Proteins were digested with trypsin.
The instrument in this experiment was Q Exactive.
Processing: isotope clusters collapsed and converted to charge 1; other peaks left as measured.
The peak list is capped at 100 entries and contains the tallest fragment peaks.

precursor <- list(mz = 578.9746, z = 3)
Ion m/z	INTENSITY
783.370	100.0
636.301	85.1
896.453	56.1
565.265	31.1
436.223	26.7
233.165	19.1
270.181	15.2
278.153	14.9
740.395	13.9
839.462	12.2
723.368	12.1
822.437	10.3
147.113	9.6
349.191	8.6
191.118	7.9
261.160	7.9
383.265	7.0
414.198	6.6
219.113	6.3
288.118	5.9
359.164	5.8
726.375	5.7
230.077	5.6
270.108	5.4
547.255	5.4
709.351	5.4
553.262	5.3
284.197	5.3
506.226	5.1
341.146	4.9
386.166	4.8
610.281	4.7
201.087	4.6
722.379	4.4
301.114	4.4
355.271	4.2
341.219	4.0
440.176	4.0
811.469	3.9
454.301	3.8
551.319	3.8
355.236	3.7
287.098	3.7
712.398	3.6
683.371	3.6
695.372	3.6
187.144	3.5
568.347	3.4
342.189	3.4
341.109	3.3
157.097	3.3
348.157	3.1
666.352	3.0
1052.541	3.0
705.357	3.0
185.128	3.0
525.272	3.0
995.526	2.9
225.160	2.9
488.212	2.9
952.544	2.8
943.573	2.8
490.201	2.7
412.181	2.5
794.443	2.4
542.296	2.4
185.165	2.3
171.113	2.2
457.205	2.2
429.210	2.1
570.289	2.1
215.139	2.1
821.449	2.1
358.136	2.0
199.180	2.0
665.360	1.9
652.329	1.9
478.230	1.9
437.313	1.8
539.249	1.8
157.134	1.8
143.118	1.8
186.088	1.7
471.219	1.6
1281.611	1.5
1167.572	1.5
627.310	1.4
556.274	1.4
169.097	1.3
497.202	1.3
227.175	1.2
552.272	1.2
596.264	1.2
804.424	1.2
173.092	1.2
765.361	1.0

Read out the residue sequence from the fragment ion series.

Given a precursor m/z of 578.9746 and a charge of 3+, the neutral mass equals 1733.902 Da.

Start at 19.018 (water plus a proton) and follow the y series from the C-terminus:
y1 147.113: +128.095 = K
y2 278.153: +131.040 = M
y3 349.191: +71.038 = A
y4 436.223: +87.032 = S
y5 565.265: +129.042 = E
y6 636.301: +71.036 = A
y7 783.370: +147.069 = F
y8 896.453: +113.083 = L/I
y9 995.526: +99.073 = V
y10 1052.541: +57.015 = G
y11 1167.572: +115.031 = tentatively D
y12 1281.611: +114.039 = N
Beyond the last y ion, up to the whole peptide (MH+): 453.30 = an unassigned stretch

b ladder, read from the N-terminal end, beginning with a proton (1.007):
b ion 157.097: +156.090 = maybe R, or G + V; order not shown
b ion 270.181: +113.084 = L/I
b ion 383.265: +113.084 = L/I
b ion 454.301: +71.036 = A
b ion 568.347: +114.046 = N
b ion 683.371: +115.024 = tentatively D
b ion 740.395: +57.024 = G
b ion 839.462: +99.067 = V
b ion 952.544: +113.082 = L/I

These singly charged ions give only part of the sequence: (156.090 Da)LLAN(115.024 Da)GVLFAESAMK. L stands for leucine or isoleucine, which have the same mass.

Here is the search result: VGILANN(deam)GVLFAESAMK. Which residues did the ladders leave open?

156.090 = VG (calculated 156.090)
115.024 = N(deam) (calculated 115.027)
The peptide's calculated mass is 1733.902 Da.

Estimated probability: 0.98
Annotation: 147.113: y1; 278.153: y2; 349.191: y3; 436.223: y4; 565.265: y5; 636.301: y6; 783.370: y7; 896.453: y8; 995.526: y9; 1052.541: y10; 1167.572: y11; 1281.611: y12; 157.097: b2; 270.181: b3; 383.265: b4; 454.301: b5; 568.347: b6; 683.371: b7; 740.395: b8; 839.462: b9; 952.544: b10; 547.255: y5-H2O; 765.361: y7-H2O; 551.319: b6-NH3; 665.360: b7-H2O; 666.352: b7-NH3; 722.379: b8-H2O; 723.368: b8-NH3; 821.449: b9-H2O; 822.437: b9-NH3; 355.271: a4; 712.398: a8; 811.469: a9; 143.118: GI-CO internal; 157.134: LA-CO internal; 171.113: GI internal; 173.092: AE-CO internal; 185.128: LA internal; 186.088: AN internal; 191.118: FA-CO internal; 199.180: IL-CO internal; 201.087: AE internal; 219.113: FA internal; 227.175: IL internal; 230.077: NN(deam) internal; 233.165: LF-CO internal; 261.160: LF internal; 270.108: AES-H2O internal; 284.197: GIL internal; 287.098: NN(deam)G internal; 288.118: AES internal; 301.114: ANN(deam) internal; 348.157: FAE internal; 355.236: GILA internal; 358.136: ANN(deam)G internal; 386.166: NN(deam)GV internal; 414.198: LANN(deam) internal